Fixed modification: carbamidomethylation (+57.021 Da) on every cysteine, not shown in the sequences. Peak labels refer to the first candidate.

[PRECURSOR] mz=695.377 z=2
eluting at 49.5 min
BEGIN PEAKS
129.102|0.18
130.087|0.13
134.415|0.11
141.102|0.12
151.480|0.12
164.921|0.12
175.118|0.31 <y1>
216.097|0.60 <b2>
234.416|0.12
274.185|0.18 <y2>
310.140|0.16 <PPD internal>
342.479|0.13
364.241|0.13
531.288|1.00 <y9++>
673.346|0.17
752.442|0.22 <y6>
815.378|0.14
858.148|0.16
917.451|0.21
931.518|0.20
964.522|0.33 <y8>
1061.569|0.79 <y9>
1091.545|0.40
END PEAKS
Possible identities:
1. TNLPPDHLVEVR	very high, 99%
Molecular formula: C61H100N18O19
Calculated monoisotopic mass: 1388.7412 Da
Intensity explained: 60%
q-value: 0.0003
From protein: Oxysterol-binding protein-related protein 11 (OSBPL11, Q9BXB4)
Position in protein: 210-221
Measured neutral mass: 1388.739 Da
Order not fixed by the main ion series: T1-N2, P5-D6, H7-E10

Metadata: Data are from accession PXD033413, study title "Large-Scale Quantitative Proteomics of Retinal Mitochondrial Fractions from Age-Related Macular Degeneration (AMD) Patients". Sampled organism(s): Homo sapiens. Protease for the digest: trypsin. Which instrument? Orbitrap Fusion Lumos.